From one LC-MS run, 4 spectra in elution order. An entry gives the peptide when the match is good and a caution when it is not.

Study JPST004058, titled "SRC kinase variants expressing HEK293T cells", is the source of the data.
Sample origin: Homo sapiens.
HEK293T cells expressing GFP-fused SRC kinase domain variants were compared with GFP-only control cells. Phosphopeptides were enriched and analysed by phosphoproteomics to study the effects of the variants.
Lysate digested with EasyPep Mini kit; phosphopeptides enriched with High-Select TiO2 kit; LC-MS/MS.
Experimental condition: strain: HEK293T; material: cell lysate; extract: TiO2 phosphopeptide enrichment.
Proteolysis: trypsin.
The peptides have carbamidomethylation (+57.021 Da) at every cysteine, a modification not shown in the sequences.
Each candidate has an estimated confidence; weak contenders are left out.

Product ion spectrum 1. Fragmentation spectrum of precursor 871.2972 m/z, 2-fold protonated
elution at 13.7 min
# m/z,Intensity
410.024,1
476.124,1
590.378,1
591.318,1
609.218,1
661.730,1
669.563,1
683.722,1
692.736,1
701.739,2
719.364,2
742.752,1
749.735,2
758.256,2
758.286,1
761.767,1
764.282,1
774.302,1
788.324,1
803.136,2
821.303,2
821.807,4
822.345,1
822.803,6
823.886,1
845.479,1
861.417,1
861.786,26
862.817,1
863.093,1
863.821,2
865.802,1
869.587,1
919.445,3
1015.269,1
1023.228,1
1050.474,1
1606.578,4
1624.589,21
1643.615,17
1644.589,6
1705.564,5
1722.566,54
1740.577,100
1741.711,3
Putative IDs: not identified
Measured neutral mass: 1740.580 Da

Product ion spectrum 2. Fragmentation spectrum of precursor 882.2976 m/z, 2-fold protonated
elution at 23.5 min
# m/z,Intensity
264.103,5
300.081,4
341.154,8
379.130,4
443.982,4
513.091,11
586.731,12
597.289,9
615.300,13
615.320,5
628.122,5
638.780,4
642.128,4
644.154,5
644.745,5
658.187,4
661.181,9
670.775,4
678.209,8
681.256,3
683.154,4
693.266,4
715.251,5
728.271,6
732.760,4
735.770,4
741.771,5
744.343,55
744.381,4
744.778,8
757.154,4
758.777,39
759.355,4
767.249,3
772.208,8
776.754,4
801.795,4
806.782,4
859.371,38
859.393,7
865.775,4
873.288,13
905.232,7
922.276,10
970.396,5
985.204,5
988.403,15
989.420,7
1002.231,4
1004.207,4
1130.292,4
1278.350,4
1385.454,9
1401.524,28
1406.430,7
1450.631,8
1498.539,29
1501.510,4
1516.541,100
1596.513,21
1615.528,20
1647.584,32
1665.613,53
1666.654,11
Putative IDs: unknown
Measured neutral mass: 1762.581 Da

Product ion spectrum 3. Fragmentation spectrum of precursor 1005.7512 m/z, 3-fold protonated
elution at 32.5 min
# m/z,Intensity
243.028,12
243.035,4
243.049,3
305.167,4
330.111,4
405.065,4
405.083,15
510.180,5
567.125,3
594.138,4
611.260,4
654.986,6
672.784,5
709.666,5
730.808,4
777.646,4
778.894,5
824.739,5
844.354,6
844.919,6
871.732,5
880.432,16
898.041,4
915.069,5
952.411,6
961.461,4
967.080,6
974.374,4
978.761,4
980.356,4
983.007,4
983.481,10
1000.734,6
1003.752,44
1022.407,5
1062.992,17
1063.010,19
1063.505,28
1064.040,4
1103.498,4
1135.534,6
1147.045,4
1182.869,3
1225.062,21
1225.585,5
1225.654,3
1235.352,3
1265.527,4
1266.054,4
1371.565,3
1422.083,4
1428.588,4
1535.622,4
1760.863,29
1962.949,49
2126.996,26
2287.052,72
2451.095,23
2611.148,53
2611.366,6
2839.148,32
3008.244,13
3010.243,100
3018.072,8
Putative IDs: no confident match
Measured neutral mass: 3014.232 Da

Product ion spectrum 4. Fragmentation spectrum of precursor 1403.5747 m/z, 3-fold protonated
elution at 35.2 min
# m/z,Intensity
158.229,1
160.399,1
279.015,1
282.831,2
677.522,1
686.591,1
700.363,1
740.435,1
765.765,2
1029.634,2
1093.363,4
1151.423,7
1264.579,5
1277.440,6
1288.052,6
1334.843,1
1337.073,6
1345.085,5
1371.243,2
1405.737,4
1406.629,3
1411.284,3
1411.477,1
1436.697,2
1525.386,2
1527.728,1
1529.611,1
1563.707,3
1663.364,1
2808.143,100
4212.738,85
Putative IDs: none found
Measured neutral mass: 4207.702 Da